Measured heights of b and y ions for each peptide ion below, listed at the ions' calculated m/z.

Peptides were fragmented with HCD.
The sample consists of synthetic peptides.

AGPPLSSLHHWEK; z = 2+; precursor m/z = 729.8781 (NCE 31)
147.113|0.070 y1
226.119|0.100 b3
276.155|0.060 y2
323.171|0.030 b4
436.255|0.030 b5
462.235|0.160 y3
599.294|0.240 y4
617.322|0.220 y10^2+
656.825|0.130 b12^2+
665.849|1.000 y11^2+
694.359|0.110 y12^2+
736.353|0.120 y5
849.437|0.040 y6
860.462|0.060 b9
936.469|0.110 y7
997.521|0.060 b10
1023.501|0.220 y8
1136.585|0.130 y9
1183.601|0.040 b11
1233.637|0.610 y10
1312.643|0.040 b12

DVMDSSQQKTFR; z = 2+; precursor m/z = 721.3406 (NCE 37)
175.119|0.290 y1
215.103|0.690 b2
322.187|0.150 y2
423.235|0.360 y3
447.743|0.120 y7^2+
551.330|0.250 y4
614.293|0.110 y10^2+
679.389|0.270 y5
807.447|0.250 y6
894.479|0.420 y7
981.511|0.800 y8
1096.538|1.000 y9
1227.579|0.760 y10

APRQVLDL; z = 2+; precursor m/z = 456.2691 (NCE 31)
132.102|0.530 y1
227.132|0.070 b4^2+
247.129|0.580 y2
276.666|0.120 b5^2+
325.198|0.120 b3
390.722|0.140 b7^2+
453.257|0.250 b4
552.325|1.000 b5
665.409|0.660 b6
780.436|0.920 b7
840.494|0.070 y7

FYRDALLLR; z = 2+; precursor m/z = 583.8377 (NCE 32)
175.119|1.000 y1
288.203|0.100 y2
311.139|0.070 b2
383.698|0.020 b6^2+
401.287|0.140 y3
428.772|0.110 y7^2+
440.240|0.020 b7^2+
467.240|0.120 b3
510.303|0.150 y8^2+
514.371|0.090 y4
582.267|0.360 b4
585.408|0.540 y5
653.304|0.060 b5
700.435|0.440 y6
766.388|0.340 b6
879.472|0.580 b7
992.556|0.400 b8

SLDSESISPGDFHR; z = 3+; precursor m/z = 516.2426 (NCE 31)
175.119|0.220 y1
201.123|0.480 b2
230.127|0.010 y3^2+
316.150|0.140 b3
364.677|0.480 y6^2+
403.182|0.040 b4
408.193|0.250 y7^2+
459.246|0.200 y3
508.251|0.030 y9^2+
532.225|0.040 b5
572.773|0.020 y10^2+
574.273|0.080 y4
616.289|0.030 y11^2+
619.257|0.090 b6
631.295|0.250 y5
673.802|0.080 y12^2+
728.347|1.000 y6
730.344|0.050 y13^2+
815.379|0.870 y7
928.464|0.120 y8
1015.496|0.150 y9
1144.538|0.020 y10